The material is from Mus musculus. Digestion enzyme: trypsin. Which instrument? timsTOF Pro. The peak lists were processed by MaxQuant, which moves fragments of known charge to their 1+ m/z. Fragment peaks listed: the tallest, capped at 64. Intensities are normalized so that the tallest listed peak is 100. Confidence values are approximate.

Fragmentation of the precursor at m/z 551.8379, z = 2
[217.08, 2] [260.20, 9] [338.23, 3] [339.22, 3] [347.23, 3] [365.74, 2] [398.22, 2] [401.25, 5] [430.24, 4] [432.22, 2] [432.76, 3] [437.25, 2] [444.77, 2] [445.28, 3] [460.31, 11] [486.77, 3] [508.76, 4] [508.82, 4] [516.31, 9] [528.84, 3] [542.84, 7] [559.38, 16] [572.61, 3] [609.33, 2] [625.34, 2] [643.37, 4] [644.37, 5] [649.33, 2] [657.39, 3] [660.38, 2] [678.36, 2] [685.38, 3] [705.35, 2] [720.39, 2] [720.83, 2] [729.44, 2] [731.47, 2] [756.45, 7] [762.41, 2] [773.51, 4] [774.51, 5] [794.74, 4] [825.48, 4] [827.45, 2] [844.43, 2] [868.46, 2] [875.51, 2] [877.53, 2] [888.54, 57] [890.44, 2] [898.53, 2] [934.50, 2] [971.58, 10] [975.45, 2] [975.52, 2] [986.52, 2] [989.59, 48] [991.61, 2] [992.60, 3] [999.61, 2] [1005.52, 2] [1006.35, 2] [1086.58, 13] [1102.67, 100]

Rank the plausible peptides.
#1 ITDK[+86.0368]VISLK [high, 90%]

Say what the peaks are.
1102.67 precursor; 888.54 y7; 989.59 y8; 559.38 y5; 460.31 y4; 971.58 y8-H2O; 260.20 y2; 542.84 precursor-H2O²⁺; 756.45 b6; 773.51 y6; 643.37 b5; 825.48 b7-H2O; 347.23 y3; 444.77 y7²⁺